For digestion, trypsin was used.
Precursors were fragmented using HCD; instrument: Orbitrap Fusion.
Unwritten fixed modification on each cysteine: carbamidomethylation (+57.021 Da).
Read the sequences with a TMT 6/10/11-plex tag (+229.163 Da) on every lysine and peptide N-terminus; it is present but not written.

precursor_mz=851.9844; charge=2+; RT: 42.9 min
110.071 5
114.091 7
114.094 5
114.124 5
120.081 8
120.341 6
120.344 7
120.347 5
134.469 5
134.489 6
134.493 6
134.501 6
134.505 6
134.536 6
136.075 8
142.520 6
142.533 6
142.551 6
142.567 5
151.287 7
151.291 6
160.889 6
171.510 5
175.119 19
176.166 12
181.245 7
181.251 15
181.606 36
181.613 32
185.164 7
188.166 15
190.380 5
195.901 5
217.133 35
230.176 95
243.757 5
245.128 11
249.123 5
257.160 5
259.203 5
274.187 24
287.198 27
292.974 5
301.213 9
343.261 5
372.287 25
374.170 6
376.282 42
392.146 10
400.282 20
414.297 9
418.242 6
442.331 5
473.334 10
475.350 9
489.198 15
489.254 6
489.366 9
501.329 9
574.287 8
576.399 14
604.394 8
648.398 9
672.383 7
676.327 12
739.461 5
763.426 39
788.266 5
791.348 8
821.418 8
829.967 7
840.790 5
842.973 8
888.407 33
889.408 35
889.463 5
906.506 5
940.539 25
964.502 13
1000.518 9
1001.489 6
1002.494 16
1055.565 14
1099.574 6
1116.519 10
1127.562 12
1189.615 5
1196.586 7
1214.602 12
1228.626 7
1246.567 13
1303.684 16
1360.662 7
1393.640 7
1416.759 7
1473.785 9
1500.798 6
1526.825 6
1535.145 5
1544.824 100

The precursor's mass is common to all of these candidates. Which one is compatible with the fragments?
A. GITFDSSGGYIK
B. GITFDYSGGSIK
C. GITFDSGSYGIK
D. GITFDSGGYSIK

(D)

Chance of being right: 0.99
Peaks accounted for: 120.08 immonium F; 136.08 immonium Y; 259.20 a1; 287.20 b1; 372.29 a2; 376.28 y1; 400.28 b2; 473.33 a3; 489.37 y2; 501.33 b3; 576.40 y3; 648.40 b4; 739.46 y4; 763.43 b5; 842.97 precursor-H2O^2+; 889.46 b7-H2O; 940.54 y7; 964.50 b8; 1055.57 y8; 1099.57 a9; 1127.56 b9; 1196.59 b10-H2O; 1214.60 b10; 1303.68 y10; 1416.76 y11